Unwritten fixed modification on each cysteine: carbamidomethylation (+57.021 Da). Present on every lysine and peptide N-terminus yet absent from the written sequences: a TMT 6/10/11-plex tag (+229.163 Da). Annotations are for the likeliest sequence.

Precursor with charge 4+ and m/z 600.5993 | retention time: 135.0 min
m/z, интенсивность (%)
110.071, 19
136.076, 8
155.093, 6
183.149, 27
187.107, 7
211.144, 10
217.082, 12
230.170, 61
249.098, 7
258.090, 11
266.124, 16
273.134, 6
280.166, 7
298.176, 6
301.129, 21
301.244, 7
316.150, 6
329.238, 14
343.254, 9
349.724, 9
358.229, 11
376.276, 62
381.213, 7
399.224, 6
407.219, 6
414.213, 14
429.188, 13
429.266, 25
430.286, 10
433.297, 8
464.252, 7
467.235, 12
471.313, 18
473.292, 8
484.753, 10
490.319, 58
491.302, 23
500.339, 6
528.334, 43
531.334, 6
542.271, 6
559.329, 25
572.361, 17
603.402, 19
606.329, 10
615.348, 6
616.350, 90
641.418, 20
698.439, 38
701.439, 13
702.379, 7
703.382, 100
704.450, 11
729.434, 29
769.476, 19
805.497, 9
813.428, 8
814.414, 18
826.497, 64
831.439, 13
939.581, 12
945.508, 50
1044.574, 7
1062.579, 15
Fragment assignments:
376.28  y1 +K
490.32  y2 +N
603.40  y3 +I
704.45  y4 +T
805.50  y5 +T
1062.58  y7 +PC
358.23  b1 +Q
429.27  b2 +A
528.33  b3 +V
641.42  b4 +L
698.44  b5 +G
769.48  b6 +A
826.50  b7 +G
939.58  b8 +L
473.29  y2-NH3
1044.57  y7-H2O
500.34  a3
280.17  PIS-H2O internal
298.18  PIS internal
399.22  PIST internal
230.17  whole tag
Candidate: QAVLGAGLPISTPCTTINK 99%
Mods: only the fixed ones
Formula: C100[13C]8H185N25[15N]2O31S
Theoretical neutral mass: 2398.3660 Da
Error: +0.9 ppm
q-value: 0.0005
Neutral mass: 2398.368 Da
Stretches of unproven order: P9-T12, P13-C14
Likely co-fragmented peptide: VTEGLTDVILYHQPDDK, 4+, precursor 601.08. Ions: b2 430.29, y2 491.30, b3 559.33, y3 606.33, b4 616.35, y4 703.38, b5 729.43, y5 831.44, b7 945.51

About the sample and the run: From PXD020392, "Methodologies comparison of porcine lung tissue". This one is from Sus scrofa domesticus. Recorded for this sample: material: lung tissue; tmt mix: control and hydrogen sulfide inhalation lung samples; fraction: fraction 4. Proteolytic enzyme: trypsin. The measurements used Orbitrap Fusion Lumos as the mass spectrometer and HCD for fragmentation.